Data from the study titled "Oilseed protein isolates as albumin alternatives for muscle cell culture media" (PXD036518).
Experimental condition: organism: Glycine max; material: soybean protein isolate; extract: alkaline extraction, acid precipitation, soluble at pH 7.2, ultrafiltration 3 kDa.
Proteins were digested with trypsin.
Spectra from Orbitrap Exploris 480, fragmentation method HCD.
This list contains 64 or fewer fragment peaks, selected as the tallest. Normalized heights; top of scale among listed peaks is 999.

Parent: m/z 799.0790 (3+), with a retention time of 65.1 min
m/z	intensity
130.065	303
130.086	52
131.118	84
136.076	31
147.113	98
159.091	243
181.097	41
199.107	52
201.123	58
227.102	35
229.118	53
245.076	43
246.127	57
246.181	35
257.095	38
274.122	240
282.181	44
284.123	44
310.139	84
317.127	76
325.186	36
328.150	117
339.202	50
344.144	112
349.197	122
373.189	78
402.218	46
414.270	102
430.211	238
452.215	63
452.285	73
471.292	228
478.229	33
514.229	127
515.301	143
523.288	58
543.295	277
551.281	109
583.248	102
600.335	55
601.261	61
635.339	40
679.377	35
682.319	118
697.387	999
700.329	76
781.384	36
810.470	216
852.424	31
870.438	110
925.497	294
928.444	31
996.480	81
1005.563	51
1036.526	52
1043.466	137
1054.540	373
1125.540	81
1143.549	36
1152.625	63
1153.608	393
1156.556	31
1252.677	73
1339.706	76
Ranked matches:
1. LC[+57.0215]VGIPTEWSVVEDLPEGPAVK (prob. 0.99)
Calculated monoisotopic mass: 2394.2141 Da
Precursor mass error: +0.4 ppm
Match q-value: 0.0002
Residues whose order the peaks leave open: L1-C2, P6-E8, P19-A20
Ions assigned:
m/z 697.387: y7+
m/z 1153.608: y11+
m/z 1054.540: y10+
m/z 925.497: y9+
m/z 543.295: b5+
m/z 159.091: Imm-W
m/z 274.122: b2+
m/z 430.211: b4+
m/z 471.292: y5+
m/z 810.470: y8+
m/z 515.301: a5+
m/z 514.229: PTEW internal
m/z 349.197: y7++
m/z 328.150: PTE internal
m/z 344.144: VED internal
m/z 870.438: b8+
m/z 551.281: PEGPAV internal
m/z 414.270: y4+
m/z 147.113: y1+
m/z 310.139: PTE-H2O internal
m/z 1125.540: b10-H2O+
m/z 373.189: b3+
m/z 1339.706: y13+
m/z 317.127: C[+57.0215]VG internal
m/z 700.329: PTEWSV internal
m/z 1252.677: y12+
m/z 452.215: PEGPA internal
m/z 601.261: PTEWS internal
m/z 201.123: VE-CO internal
m/z 246.127: a2+
m/z 600.335: y6+
m/z 229.118: VE internal
m/z 130.086: y1-NH3+
m/z 1036.526: y10-H2O+
m/z 199.107: PT internal
m/z 402.218: a4+
m/z 284.123: PEG internal
m/z 245.076: ED internal
m/z 181.097: PT-H2O internal
m/z 1143.549: b10+
m/z 325.186: GPAV internal
m/z 246.181: y2+
m/z 679.377: y7-H2O+
m/z 227.102: PE internal
m/z 852.424: b8-H2O+